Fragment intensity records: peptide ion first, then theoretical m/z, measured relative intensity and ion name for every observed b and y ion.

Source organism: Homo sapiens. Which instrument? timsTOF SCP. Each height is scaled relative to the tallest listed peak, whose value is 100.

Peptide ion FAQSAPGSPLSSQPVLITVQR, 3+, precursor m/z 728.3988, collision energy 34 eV
347.171	47	b3
402.246	31	y3
434.203	34	b4
463.295	100	y8^2
503.294	45	y4
505.241	37	b5
527.324	49	y9^2
602.293	49	b6
616.378	70	y5
659.315	30	b7
729.462	37	y6
746.347	59	b8
828.530	32	y7
839.978	77	y16^2
925.583	38	y8
956.484	29	b10
1043.516	33	b11
1258.606	21	b13
1340.790	15	y12

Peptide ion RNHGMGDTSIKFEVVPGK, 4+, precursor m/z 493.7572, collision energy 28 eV
233.119	100	b4^2
271.151	62	b2
298.640	54	b5^2
301.187	85	y3
384.664	94	b7^2
400.255	58	y4
408.210	65	b3
435.188	89	b8^2
465.232	38	b4
478.704	79	b9^2
688.875	73	y13^2
768.321	40	b7
775.435	88	y7

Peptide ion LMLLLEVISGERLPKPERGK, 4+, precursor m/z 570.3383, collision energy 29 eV
677.892	100	b12^2
733.926	81	y13^2
811.478	36	y7
847.981	65	y15^2
904.523	53	y16^2
961.065	82	y17^2

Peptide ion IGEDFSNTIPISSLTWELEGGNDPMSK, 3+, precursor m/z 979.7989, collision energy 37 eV
300.155	55	b3
462.238	89	y4
577.265	24	y5
681.803	51	y12^2
691.308	47	y6
748.329	65	y7
805.351	57	y8
864.373	68	b8
875.901	18	y16^2
934.393	78	y9
977.457	31	b9
980.970	100	y18^2
1047.478	98	y10
1176.520	79	y11

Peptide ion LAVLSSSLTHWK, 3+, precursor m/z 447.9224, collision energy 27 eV
284.197	81	b3
470.251	38	y3
529.785	100	y9^2
571.299	72	y4
684.383	34	y5
771.415	63	y6
858.447	83	y7
945.479	66	y8

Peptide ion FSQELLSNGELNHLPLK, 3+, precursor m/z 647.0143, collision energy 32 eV
235.108	21	b2
357.250	100	y3
361.221	21	y6^2
363.166	26	b3
417.763	30	y7^2
470.334	50	y4
492.209	50	b4
510.795	19	y9^2
567.817	22	y10^2
605.293	15	b5
607.393	17	y5
611.333	84	y11^2
667.875	78	y12^2
718.377	36	b6
721.436	10	y6
724.417	76	y13^2
735.355	20	b13^2
788.938	43	y14^2
834.520	25	y7
852.968	38	y15^2
896.484	18	y16^2
896.965	26	b16^2
919.452	16	b8
963.562	24	y8
1020.584	3	y9
1134.627	14	y10
1221.659	21	y11